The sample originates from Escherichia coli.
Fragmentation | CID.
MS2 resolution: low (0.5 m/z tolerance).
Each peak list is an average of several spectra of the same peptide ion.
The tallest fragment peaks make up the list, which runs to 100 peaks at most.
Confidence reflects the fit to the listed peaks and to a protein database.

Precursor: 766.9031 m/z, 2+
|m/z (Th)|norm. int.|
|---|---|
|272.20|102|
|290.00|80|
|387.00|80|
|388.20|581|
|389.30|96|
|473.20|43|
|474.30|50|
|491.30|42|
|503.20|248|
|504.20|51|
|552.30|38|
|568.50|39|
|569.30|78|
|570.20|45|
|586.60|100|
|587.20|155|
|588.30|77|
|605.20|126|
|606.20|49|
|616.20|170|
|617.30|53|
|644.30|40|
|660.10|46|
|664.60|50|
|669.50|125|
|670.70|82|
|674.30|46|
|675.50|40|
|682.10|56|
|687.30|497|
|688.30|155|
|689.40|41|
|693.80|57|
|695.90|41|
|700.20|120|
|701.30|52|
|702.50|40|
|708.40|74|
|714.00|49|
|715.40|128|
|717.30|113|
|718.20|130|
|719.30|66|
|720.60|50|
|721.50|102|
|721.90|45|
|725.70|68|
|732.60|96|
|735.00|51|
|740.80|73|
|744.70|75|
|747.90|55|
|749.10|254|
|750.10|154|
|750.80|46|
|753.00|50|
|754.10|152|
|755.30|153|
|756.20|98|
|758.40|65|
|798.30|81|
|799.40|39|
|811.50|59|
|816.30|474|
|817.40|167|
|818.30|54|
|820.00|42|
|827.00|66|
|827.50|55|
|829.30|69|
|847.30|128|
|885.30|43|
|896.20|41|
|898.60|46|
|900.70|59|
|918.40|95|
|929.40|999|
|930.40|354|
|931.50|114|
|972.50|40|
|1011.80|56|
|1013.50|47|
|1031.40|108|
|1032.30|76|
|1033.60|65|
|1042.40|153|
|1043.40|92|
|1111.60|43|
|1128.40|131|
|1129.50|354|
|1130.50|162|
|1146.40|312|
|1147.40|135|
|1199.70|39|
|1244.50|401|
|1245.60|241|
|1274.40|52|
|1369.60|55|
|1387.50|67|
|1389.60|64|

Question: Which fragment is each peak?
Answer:
m/z 388.20: y4
m/z 503.20: y5 +D
m/z 616.20: y6 +I
m/z 687.30: y7 +A
m/z 816.30: y8 +E
m/z 929.40: y9 +L
m/z 1042.40: y10 +I
m/z 1129.50: y11 +S
m/z 1244.50: y12 +D
m/z 717.30: b6
m/z 798.30: y8-H2O
m/z 1111.60: y11-H2O
m/z 387.00: b3-NH3
m/z 587.20: b5-NH3
m/z 700.20: b6-NH3
m/z 829.30: b7-NH3
m/z 1128.40: b10-NH3
m/z 1369.60: b13-NH3
m/z 389.30: y4 isotope
m/z 504.20: y5 isotope
m/z 588.30: b5-NH3 isotope
m/z 617.30: y6 isotope
m/z 688.30: y7 isotope
m/z 701.30: b6-NH3 isotope
m/z 799.40: y8-H2O isotope
m/z 817.40: y8 isotope
m/z 930.40: y9 isotope
m/z 1043.40: y10 isotope
m/z 1130.50: y11 isotope
m/z 1245.60: y12 isotope

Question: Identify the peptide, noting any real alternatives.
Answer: C[Carbamidomethyl]KDSILEAIDAGIK (99%)

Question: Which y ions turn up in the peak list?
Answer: y4, y5, y6, y7, y8, y9, y10, y11 and y12.

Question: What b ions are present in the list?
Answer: b6.

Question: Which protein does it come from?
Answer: Succinate--CoA ligase [ADP-forming] subunit alpha (sucD, P0AGE9), residues 78 to 91.